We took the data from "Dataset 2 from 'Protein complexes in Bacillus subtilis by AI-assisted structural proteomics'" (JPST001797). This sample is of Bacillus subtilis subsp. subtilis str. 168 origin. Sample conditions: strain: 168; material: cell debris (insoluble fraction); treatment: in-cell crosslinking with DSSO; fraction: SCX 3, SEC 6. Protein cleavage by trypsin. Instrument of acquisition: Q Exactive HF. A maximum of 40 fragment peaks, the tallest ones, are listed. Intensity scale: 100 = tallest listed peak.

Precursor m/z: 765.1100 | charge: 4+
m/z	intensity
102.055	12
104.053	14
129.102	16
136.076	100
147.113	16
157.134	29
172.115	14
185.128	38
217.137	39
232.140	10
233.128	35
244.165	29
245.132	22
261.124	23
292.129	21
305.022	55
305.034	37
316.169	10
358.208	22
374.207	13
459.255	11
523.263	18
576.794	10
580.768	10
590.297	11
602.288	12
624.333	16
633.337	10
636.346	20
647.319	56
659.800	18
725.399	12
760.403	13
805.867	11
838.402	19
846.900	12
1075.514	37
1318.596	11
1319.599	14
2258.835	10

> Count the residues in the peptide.
Peptide length = 27 residues.

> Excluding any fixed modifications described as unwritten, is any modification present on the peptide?
Yes. Reportable: oxidation on M8 and oxidation on M9.

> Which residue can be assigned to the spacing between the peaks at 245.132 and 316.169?
The spacing comes out at 71.037. That corresponds to alanine (A), residue mass 71.037.

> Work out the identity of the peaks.
y1 +K at 147.113, y2 +P at 244.165, y3 +N at 358.208, y4 +T at 459.255, y5 +M at 590.297, y6 +G at 647.319, y7 +L at 760.403, y10 +GEE at 1075.514, y11^2 +Q at 602.288, b2 +ML at 245.132, b3 +A at 316.169, b10^2 at 580.768, b12 +GT at 1318.596, b12^2 at 659.800, y1-18 at 129.102, a2 at 217.137, LA-28 internal at 157.134, LA internal at 185.128, PY-28 internal at 233.128, PY internal at 261.124, YQ internal at 292.129, PYI internal at 374.207, Imm-E at 102.055, Imm-M at 104.053, Imm-Y at 136.076, b12 iso1 at 1319.599

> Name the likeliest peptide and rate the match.
MLATAIHM[Oxidation]M[Oxidation]QGTPYIYQGEELGMTNPK
Reliability: 95%

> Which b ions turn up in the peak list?
b2, b3, b10 and b12.

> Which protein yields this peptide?
Trehalose-6-phosphate hydrolase (treA, P39795), residues 350 to 376.

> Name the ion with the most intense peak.
At m/z 136.076 the ion is Imm-Y, which denotes the immonium ion of tyrosine.